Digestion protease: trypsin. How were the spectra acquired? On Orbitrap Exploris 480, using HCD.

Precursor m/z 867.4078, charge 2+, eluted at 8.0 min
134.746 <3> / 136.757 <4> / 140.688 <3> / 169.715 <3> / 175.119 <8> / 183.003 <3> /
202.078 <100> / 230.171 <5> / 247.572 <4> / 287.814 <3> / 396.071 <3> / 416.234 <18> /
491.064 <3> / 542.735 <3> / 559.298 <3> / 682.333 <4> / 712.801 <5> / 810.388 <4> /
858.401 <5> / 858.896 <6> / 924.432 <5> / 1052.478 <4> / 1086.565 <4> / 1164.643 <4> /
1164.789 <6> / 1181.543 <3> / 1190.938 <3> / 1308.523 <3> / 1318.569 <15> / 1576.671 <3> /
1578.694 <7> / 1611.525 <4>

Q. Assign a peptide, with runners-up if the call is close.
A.
  (tmt)-ADHEQNC(cam)STSTVR | 99%

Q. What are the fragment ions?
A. y1 at 175.119; y9 at 1052.478; y10 at 1181.543; y11 at 1318.569; b2 at 416.234; b4 at 682.333; b5 at 810.388; b6 at 924.432; b7++ at 542.735; prec-H2O++ at 858.401; prec-NH3++ at 858.896; tag ion at 230.171